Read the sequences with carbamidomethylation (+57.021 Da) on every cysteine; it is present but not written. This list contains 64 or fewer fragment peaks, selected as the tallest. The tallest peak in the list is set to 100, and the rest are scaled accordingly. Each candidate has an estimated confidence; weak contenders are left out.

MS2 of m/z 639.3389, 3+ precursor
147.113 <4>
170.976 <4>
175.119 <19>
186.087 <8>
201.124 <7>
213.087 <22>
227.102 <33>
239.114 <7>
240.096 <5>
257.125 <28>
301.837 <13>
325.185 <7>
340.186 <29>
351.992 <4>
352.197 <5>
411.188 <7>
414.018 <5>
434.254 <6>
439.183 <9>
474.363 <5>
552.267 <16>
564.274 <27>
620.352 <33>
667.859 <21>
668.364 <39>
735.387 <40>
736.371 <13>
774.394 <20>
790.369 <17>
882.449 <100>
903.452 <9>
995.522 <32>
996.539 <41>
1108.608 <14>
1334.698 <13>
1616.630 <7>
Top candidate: QGALPDPELIFDSVMKR
Confidence: 99%
Formula: C85H138N22O26S; Explained intensity: 74%; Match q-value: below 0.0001; Protein: Linoleate diol synthase (SMACR_09193, A0A8S9A3N1); Protein positions: 210-226; Organism: Sordaria macrospora; Observed mass: 1914.995 Da
Fragment matches:
147.113 <4> n/a
170.976 <4> n/a
175.119 <19> y1
186.087 <8> b2
201.124 <7> n/a
213.087 <22> int(PD)
227.102 <33> int(PE)
239.114 <7> b3-H2O
240.096 <5> b3-NH3
257.125 <28> b3
301.837 <13> n/a
325.185 <7> n/a
340.186 <29> int(PEL)
351.992 <4> n/a
352.197 <5> b4-H2O
411.188 <7> n/a
414.018 <5> n/a
434.254 <6> y3
439.183 <9> int(PDPE)
474.363 <5> n/a
552.267 <16> int(PDPEL)
564.274 <27> b6-H2O
620.352 <33> y5
667.859 <21> y11^2
668.364 <39> n/a
735.387 <40> y6
736.371 <13> n/a
774.394 <20> n/a
790.369 <17> b8-H2O
882.449 <100> y7
903.452 <9> b9-H2O
995.522 <32> y8
996.539 <41> n/a
1108.608 <14> y9
1334.698 <13> y11
1616.630 <7> n/a

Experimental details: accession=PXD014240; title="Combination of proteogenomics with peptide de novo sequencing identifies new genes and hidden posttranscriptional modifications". Sample from Sordaria macrospora. Protease used: trypsin.